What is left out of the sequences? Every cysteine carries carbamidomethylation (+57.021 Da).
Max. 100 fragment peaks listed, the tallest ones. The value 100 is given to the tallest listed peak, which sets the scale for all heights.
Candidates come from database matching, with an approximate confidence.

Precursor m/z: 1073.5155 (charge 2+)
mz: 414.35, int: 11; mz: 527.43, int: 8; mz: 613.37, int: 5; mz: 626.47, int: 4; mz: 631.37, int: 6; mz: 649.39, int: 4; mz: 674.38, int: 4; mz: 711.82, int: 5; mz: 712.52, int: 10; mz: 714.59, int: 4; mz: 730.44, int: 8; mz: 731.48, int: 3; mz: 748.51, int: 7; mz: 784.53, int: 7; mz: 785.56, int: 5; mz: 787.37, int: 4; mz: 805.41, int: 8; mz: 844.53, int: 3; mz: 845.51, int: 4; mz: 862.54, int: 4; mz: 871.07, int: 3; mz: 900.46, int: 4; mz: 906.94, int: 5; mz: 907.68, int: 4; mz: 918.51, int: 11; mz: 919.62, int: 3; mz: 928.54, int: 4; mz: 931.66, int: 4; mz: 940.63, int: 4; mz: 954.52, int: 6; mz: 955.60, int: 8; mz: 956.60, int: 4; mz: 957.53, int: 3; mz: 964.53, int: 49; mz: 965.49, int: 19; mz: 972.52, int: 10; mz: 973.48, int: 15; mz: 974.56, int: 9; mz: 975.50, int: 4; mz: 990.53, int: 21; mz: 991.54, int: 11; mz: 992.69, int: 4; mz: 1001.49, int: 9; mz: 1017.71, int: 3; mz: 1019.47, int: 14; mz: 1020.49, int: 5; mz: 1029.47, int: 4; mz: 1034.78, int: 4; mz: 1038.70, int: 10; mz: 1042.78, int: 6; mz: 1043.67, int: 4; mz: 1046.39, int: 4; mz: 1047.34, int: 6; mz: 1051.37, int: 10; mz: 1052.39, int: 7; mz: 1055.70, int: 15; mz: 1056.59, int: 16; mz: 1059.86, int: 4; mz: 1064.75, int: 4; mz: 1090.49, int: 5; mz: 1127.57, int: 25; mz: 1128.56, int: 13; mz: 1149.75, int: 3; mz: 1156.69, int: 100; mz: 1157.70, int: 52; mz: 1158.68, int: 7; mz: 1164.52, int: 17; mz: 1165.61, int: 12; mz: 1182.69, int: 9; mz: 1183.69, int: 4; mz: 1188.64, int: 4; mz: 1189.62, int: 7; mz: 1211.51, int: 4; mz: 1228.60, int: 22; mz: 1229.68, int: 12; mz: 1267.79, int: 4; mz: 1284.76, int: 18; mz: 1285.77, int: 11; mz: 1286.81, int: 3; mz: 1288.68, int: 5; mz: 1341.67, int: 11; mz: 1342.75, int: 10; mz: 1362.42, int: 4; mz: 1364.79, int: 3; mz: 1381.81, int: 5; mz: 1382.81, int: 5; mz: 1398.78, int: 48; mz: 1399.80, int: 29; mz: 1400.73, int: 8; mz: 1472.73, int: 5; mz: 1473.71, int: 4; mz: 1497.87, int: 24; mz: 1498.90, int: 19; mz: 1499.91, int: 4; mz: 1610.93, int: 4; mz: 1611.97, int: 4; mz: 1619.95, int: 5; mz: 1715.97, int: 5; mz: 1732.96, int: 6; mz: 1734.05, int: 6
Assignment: DTLACLMITYPSTNGVFDK
Probability: 0.90
Modifications: only the fixed ones; Chemical formula: C94H148N22O31S2; Calculated mass: 2145.0122 Da; Mass error: +2.0 ppm; Cleavages seen: 5 of 18; Observed mass: 2145.016 Da; Stretches of unproven order: D1-L6, P11-K19
Peak identities: y9 (964.53), y10 (1127.57), y11 (1228.60), y12 (1341.67), y13 (1472.73), b6 (674.38), b7 (805.41), b8 (918.51), b9 (1019.47), b10 (1182.69), y11-NH3 (1211.51), b7-H2O (787.37), b8-H2O (900.46), b9-H2O (1001.49), b10-H2O (1164.52), b8 13C (919.62), y9 13C (965.49), b9 13C (1020.49), y10 13C (1128.56), b10-H2O 13C (1165.61), b10 13C (1183.69), y11 13C (1229.68), y12 13C (1342.75), y13 13C (1473.71)

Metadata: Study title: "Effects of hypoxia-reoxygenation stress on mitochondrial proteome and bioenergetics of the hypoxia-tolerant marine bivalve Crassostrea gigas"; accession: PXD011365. Sample from Magallana gigas. Recorded for this sample: material: gill mitochondria; extract: phosphoprotein-enriched mitochondrial proteins. The proteins underwent trypsin digestion. Low-resolution MS/MS; allow 0.5 m/z on fragment masses.